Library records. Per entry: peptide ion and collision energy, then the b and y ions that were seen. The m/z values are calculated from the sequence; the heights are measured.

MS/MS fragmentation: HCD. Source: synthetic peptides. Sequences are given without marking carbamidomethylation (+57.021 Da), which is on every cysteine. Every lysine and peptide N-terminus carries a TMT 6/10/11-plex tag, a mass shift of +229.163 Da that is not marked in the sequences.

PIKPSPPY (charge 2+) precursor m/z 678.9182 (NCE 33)
376.19 : 1.000 "y3"
491.33 : 0.600 "b5++"
981.65 : 0.320 "b5"
797.56 : 0.280 "b3"
279.13 : 0.190 "y2"
440.31 : 0.120 "b2"
539.85 : 0.090 "b6++"
560.27 : 0.080 "y5"
917.53 : 0.080 "y6"
588.38 : 0.040 "b7++"
447.81 : 0.030 "b4++"

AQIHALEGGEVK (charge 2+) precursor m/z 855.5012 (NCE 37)
429.27 : 1.000 "b2"
679.41 : 0.550 "b4"
376.28 : 0.520 "y1"
542.35 : 0.490 "b3"
1031.59 : 0.400 "y8"
718.43 : 0.390 "y5"
750.45 : 0.380 "b5"
847.47 : 0.380 "y6"
1168.65 : 0.360 "y9"
960.56 : 0.330 "y7"
301.21 : 0.320 "b1"
475.34 : 0.250 "y2"
863.53 : 0.180 "b6"
992.57 : 0.170 "b7"
661.41 : 0.110 "y4"
1235.66 : 0.110 "b10"
1281.74 : 0.070 "y10"
1334.73 : 0.070 "b11"
584.83 : 0.060 "y9++"
604.39 : 0.050 "y3"
1049.59 : 0.040 "b8"
1106.62 : 0.040 "b9"
1409.80 : 0.040 "y11"
705.40 : 0.030 "y11++"
496.79 : 0.020 "b7++"
553.81 : 0.020 "b9++"
618.33 : 0.020 "b10++"

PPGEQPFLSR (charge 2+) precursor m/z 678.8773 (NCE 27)
738.40 : 1.000 "b5"
1030.53 : 0.896 "y9"
175.12 : 0.586 "y1"
610.34 : 0.552 "b4"
747.41 : 0.483 "y6"
982.52 : 0.276 "b7"
619.36 : 0.241 "y5"
1095.60 : 0.241 "b8"
1182.64 : 0.241 "b9"
327.22 : 0.138 "b1"
262.15 : 0.103 "y2"
933.48 : 0.103 "y8"
375.24 : 0.069 "y3"
481.30 : 0.069 "b3"
424.28 : 0.034 "b2"

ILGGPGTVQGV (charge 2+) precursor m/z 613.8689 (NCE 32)
825.50 : 1.000 "b7"
570.38 : 0.710 "b4"
924.57 : 0.690 "b8"
303.17 : 0.320 "y3"
724.46 : 0.300 "b6"
513.36 : 0.180 "b3"
118.09 : 0.170 "y1"
456.34 : 0.170 "b2"
175.11 : 0.160 "y2"
343.25 : 0.160 "b1"
1052.63 : 0.090 "b9"
657.36 : 0.050 "y7"
402.23 : 0.030 "y4"
1109.65 : 0.030 "b10"

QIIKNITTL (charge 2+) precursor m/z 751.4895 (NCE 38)
528.35 : 1.000 "b5++"
584.89 : 0.940 "b6++"
635.42 : 0.840 "b7++"
358.23 : 0.680 "b1"
471.31 : 0.650 "b2"
584.40 : 0.330 "b3"
685.94 : 0.330 "b8++"
918.58 : 0.240 "y6"
1031.67 : 0.190 "y7"
1144.75 : 0.180 "y8"
1055.70 : 0.070 "b5"
233.15 : 0.060 "y2"
1168.78 : 0.040 "b6"

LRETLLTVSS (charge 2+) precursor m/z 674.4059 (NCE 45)
478.31 : 1.000 "b6++"
421.77 : 0.946 "b5++"
842.53 : 0.824 "b5"
193.08 : 0.757 "y2"
528.83 : 0.554 "b7++"
955.61 : 0.527 "b6"
343.25 : 0.432 "b1"
106.05 : 0.351 "y1"
729.45 : 0.324 "b4"
1056.66 : 0.324 "b7"
628.40 : 0.203 "b3"
499.36 : 0.176 "b2"

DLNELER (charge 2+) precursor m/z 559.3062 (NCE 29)
175.12 : 1.000 "y1"
701.37 : 0.870 "b4"
943.49 : 0.870 "b6"
814.45 : 0.450 "b5"
417.25 : 0.440 "y3"
773.42 : 0.360 "y6"
345.20 : 0.330 "b1"
572.32 : 0.180 "b3"
458.28 : 0.120 "b2"
660.33 : 0.070 "y5"
304.16 : 0.020 "y2"
546.29 : 0.020 "y4"

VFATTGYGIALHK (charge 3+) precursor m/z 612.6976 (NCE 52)
376.28 : 1.000 "y1"
329.24 : 0.730 "b1"
476.31 : 0.700 "b2"
547.34 : 0.480 "b3"
513.33 : 0.420 "y2"
257.17 : 0.370 "y2++"
806.46 : 0.250 "b6"
648.39 : 0.230 "b4"
749.44 : 0.130 "b5"
626.42 : 0.080 "y3"
1026.55 : 0.080 "b8"
697.46 : 0.050 "y4"
969.52 : 0.050 "b7"

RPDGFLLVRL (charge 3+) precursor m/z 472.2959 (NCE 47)
299.68 : 1.000 "b3++"
387.27 : 0.810 "y3"
500.36 : 0.570 "y4"
401.72 : 0.400 "b5++"
458.27 : 0.340 "b6++"
328.19 : 0.220 "b4++"
193.64 : 0.180 "b1++"
802.44 : 0.180 "b5"
598.35 : 0.130 "b3"
613.44 : 0.130 "y5"
288.20 : 0.110 "y2"
250.68 : 0.100 "y4++"
386.27 : 0.100 "b1"
514.81 : 0.090 "b7++"
515.31 : 0.090 "y9++"
915.52 : 0.090 "b6"
655.37 : 0.080 "b4"
132.10 : 0.060 "y1"
483.32 : 0.060 "b2"
817.53 : 0.060 "y7"
242.17 : 0.040 "b2++"
932.56 : 0.040 "y8"
194.14 : 0.030 "y3++"

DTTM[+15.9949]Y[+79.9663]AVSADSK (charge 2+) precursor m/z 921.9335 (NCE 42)
463.31 : 1.000 "y2"
345.20 : 0.660 "b1"
736.40 : 0.320 "y5"
376.28 : 0.310 "y1"
547.29 : 0.290 "b3"
446.24 : 0.250 "b2"
649.37 : 0.190 "y4"
578.33 : 0.170 "y3"
835.47 : 0.110 "y6"
906.51 : 0.110 "y7"
694.33 : 0.050 "b4"

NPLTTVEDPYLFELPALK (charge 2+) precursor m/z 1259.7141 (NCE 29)
1099.58 : 1.000 "b8"
657.45 : 0.850 "y4"
1419.84 : 0.780 "y10"
344.21 : 0.330 "b1"
376.28 : 0.260 "y1"
855.51 : 0.210 "b6"
984.56 : 0.210 "b7"
1046.64 : 0.200 "y7"
770.53 : 0.190 "y5"
655.40 : 0.170 "b4"
1861.98 : 0.170 "b14"
554.35 : 0.130 "b3"
756.45 : 0.130 "b5"
1534.87 : 0.130 "y11"
1663.91 : 0.130 "y12"
899.58 : 0.120 "y6"
1748.89 : 0.110 "b13"
1088.11 : 0.090 "y17++"
1159.73 : 0.090 "y8"
1472.78 : 0.090 "b11"
489.36 : 0.080 "y2"
1359.70 : 0.080 "b10"
1762.98 : 0.050 "y13"
1864.03 : 0.050 "y14"
1965.08 : 0.050 "y15"
1619.85 : 0.040 "b12"
441.27 : 0.030 "b2"
1322.79 : 0.020 "y9"

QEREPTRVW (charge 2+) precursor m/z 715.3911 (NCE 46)
658.37 : 1.000 "y5"
487.27 : 0.911 "b2"
358.23 : 0.821 "b1"
970.52 : 0.464 "b6"
643.37 : 0.428 "b3"
205.10 : 0.393 "y1"
563.81 : 0.268 "b7++"
772.42 : 0.232 "b4"
787.41 : 0.196 "y6"
460.27 : 0.179 "y3"
869.47 : 0.179 "b5"
1072.55 : 0.179 "y8"
304.17 : 0.161 "y2"
536.78 : 0.161 "y8++"
943.51 : 0.161 "y7"

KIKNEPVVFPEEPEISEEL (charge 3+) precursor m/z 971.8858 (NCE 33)
872.06 : 1.000 "b9++"
798.53 : 0.930 "b8++"
1049.63 : 0.560 "b12++"
748.99 : 0.550 "b7++"
650.93 : 0.290 "b5++"
985.11 : 0.210 "b11++"
1162.68 : 0.190 "b14++"
132.10 : 0.120 "y1"
261.14 : 0.090 "y2"
699.46 : 0.090 "b6++"
816.40 : 0.070 "y7"
586.41 : 0.050 "b4++"
587.43 : 0.050 "b1"
477.22 : 0.040 "y4"
1300.86 : 0.040 "b5"
529.39 : 0.030 "b3++"
390.19 : 0.020 "y3"
590.30 : 0.020 "y5"
920.59 : 0.020 "b10++"
1219.22 : 0.020 "b15++"
1596.05 : 0.020 "b8"
1496.98 : 0.010 "b7"